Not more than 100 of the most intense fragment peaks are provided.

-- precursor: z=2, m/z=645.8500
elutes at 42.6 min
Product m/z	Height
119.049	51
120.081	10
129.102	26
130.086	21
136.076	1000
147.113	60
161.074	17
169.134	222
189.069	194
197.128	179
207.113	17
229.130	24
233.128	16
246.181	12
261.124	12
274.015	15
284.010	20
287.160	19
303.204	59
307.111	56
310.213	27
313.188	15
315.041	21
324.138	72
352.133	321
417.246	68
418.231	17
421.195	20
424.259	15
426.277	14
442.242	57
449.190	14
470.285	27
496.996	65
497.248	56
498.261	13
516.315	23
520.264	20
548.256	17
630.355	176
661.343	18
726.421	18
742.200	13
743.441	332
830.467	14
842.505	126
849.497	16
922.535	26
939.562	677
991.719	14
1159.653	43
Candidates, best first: {"MGYPVLNVNGVK": 0.90}
Modifications: none
Error: +4.1 ppm
Matched intensity: 87%
Cleavages seen: 11 of 11
Observed mass: 1289.685 Da
Residues whose order the peaks leave open: none
Peak labels: 136.076 imm. Y | 939.562 y9 | 743.441 y7 | 352.133 b3 | 169.134 internal-PV-CO | 189.069 b2 | 197.128 internal-PV | 630.355 y6 | 842.505 y8 | 324.138 a3 | 417.246 y4 | 147.113 y1 | 303.204 y3 | 1159.653 y11 | 470.285 y9^2 | 310.213 internal-PVL | 129.102 y1-H2O | 922.535 y9-NH3 | 516.315 y5 | 130.086 y1-NH3 | 661.343 b6 | 726.421 y7-NH3 | 548.256 b5 | 161.074 a2 | 233.128 internal-YP-CO | 424.259 internal-PVLN | 449.190 b4 | 246.181 y2 | 261.124 internal-YP

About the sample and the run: This one is from Homo sapiens. Ion dissociation was performed by HCD.